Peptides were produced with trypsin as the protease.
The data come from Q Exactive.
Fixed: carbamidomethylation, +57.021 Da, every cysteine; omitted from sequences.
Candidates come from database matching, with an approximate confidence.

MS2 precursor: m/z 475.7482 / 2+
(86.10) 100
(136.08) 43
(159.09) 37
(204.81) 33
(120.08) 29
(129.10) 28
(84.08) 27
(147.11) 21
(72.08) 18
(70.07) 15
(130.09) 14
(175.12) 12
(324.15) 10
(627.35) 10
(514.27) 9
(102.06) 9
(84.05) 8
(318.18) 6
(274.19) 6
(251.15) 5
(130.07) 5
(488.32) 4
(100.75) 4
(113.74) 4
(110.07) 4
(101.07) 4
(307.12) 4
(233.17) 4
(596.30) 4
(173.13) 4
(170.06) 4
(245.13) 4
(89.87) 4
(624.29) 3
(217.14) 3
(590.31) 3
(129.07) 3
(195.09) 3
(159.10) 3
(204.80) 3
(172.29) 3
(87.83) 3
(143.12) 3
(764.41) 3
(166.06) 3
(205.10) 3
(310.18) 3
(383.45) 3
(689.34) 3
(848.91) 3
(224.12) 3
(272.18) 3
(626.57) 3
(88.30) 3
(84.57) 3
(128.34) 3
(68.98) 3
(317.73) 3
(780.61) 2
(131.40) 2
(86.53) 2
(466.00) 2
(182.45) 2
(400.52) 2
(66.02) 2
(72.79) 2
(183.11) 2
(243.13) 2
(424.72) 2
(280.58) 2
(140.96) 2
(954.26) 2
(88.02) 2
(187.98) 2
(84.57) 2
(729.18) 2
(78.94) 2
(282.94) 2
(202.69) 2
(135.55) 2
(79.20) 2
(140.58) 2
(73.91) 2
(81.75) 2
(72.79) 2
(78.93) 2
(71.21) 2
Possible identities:
  WHLGFYK 45%
  WHIGFYK 45%
The I/L forms fit the peaks equally well.
Peak labels, taking the likeliest candidate:
84.08	imm. K-NH3
86.10	imm. L/I
110.07	imm. H
120.08	imm. F
129.10	y1-H2O
130.09	y1-NH3
136.08	imm. Y
147.11	y1
159.09	imm. W
205.10	int(GF)
251.15	int(HL)
310.18	y2
318.18	int(LGF)
324.15	b2
514.27	y4
627.35	y5
764.41	y6